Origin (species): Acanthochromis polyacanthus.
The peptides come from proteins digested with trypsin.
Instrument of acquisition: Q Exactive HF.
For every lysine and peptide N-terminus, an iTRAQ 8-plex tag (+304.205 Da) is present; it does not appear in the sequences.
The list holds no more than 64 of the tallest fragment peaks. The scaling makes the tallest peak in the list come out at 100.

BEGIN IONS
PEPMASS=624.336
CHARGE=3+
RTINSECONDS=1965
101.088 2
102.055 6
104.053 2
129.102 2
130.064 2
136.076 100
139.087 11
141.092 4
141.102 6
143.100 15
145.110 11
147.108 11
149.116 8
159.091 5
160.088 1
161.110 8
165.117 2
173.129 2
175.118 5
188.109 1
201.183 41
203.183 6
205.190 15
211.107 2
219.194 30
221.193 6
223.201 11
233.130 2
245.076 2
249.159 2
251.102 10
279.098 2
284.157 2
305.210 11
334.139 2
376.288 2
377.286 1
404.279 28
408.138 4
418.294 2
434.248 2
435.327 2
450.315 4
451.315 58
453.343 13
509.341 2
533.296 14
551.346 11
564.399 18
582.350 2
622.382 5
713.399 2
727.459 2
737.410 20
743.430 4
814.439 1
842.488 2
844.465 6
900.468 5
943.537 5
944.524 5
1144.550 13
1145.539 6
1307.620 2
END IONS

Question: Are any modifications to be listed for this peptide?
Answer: No modifications to list.

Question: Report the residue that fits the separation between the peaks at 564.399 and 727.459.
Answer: Difference 163.060, in line with tyrosine (Y) (residue mass 163.063).

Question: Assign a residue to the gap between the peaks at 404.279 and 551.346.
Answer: The gap comes to 147.067. The residue that fits is phenylalanine (F), residue mass 147.068.

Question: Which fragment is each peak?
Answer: y1 451.32 | y2 564.40 | y3 727.46 | y4 842.49 | b1 404.28 | b2 551.35 | b3 622.38 | b4 737.41 | b5 900.47 | b7 1144.55 | a1 376.29 | internal ED 245.08 | internal DY-CO 251.10 | internal DY 279.10 | internal FAD 334.14 | internal DYE 408.14 | E immonium 102.06 | Y immonium 136.08 | tag ion 305.21

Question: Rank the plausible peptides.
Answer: VFADYEDYIK (prob. 99%)

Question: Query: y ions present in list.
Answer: y1, y2, y3 and y4.

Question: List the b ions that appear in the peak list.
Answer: b1, b2, b3, b4, b5 and b7.